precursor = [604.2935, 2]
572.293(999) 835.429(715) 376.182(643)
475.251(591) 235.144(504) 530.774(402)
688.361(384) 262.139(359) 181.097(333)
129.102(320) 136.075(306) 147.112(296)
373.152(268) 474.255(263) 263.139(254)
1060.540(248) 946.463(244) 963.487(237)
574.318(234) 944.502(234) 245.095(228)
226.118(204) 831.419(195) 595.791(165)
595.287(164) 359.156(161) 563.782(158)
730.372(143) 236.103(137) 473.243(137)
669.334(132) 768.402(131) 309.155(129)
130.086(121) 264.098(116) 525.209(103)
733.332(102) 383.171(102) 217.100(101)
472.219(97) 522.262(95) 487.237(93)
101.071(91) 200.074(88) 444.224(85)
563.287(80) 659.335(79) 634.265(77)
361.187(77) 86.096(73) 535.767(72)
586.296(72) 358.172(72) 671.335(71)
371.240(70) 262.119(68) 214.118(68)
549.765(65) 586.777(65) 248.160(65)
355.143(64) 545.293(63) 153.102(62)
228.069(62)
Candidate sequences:
1. M(ox)PQFNVVNDK (prob. 99%)
Intensity explained: 69% | Cleavages seen: 9 of 9 | Precursor neutral mass: 1206.572 Da
Fragment ions: y_1+ at 147.112; y_2+ at 262.139; y_3+ at 376.182; y_4+ at 475.251; y_5+ at 574.318; y_6+ at 688.361; y_7+ at 835.429; y_8+ at 963.487; y_9+ at 1060.540; y_9++ at 530.774; b_2+ at 245.095; b_3+ at 373.152; b_5+ at 634.265; b_6+ at 733.332; y_1-H2O+ at 129.102; y_1-NH3+ at 130.086; y_3-H2O+ at 358.172; y_3-NH3+ at 359.156; y_6-NH3+ at 671.335; y_8-H2O++ at 473.243; y_9-NH3++ at 522.262; b_2-CH4SO+ at 181.097; b_3-CH4SO+ at 309.155; b_3-H2O+ at 355.143; b_6-CH4SO+ at 669.334; b_7-CH4SO+ at 768.402; a_2+ at 217.100; p-CH4SO++ at 572.293; p-H2O++ at 595.287; internal-NV at 214.118; internal-PQ at 226.118; internal-FN at 262.119; internal-FNV at 361.187; internal-PQFNV at 586.296; immonium Q at 101.071; p-H2O++ 13C at 595.791
Likely co-fragmented peptide: YVLTANAPETK (2+, m/z 603.82): y_2+ at 248.160; b_2+ at 263.139; y_4+ at 474.255; y_5+ at 545.293; y_6+ at 659.335; y_7+ at 730.372; y_8+ at 831.419; y_9+ at 944.502

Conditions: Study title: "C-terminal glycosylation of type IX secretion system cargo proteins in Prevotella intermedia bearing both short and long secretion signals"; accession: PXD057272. The sample under study is from Prevotella intermedia ATCC 25611 = DSM 20706. Conditions of this sample: strain: ATCC 25611; medium: brain-heart infusion and tryptic soy broth with hemin, vitamin K and cysteine; time: 24 h growth. The proteins had been digested by trypsin. Measured on Orbitrap Fusion Lumos.